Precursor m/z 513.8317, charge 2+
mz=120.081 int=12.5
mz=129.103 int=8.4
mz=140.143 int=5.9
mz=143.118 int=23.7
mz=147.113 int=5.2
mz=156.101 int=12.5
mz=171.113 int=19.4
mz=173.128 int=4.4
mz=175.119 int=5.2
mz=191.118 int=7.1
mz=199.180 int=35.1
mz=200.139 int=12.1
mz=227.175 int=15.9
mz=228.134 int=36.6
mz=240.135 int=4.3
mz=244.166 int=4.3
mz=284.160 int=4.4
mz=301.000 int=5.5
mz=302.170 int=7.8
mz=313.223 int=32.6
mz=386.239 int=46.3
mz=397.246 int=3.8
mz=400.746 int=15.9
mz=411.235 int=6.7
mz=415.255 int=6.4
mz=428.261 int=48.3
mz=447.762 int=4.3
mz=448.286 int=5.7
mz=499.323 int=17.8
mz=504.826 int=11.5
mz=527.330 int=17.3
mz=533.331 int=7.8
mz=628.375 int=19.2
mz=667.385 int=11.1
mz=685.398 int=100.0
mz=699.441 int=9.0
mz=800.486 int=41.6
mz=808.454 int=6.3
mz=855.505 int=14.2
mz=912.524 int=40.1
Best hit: LLTK(lac)IPAAK (45%); LLTK(lac)LPAAK (45%)
The sequence fits with Ile and with Leu.
Ion assignments (best match): 147.113 [y1] | 386.239 [y4] | 499.323 [y5] | 699.441 [y6] | 800.486 [y7] | 400.746 [y7++] | 227.175 [b2] | 129.103 [y1-H2O] | 200.139 [y2-H2O] | 448.286 [y8-H2O++] | 199.180 [a2] | 504.826 [p-H2O++] | 240.135 [PAA internal] | 397.246 [LTK(lac)-H2O internal] | 415.255 [LTK(lac) internal]

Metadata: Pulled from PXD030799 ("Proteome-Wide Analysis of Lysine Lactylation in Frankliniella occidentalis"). The biological source of the sample is Frankliniella sp. BIOUG14947-G11. Sample conditions: material: whole insect; extract: anti-lactyllysine immunoaffinity enrichment. Digestion protease: trypsin. Spectra were recorded on Q Exactive HF using HCD fragmentation.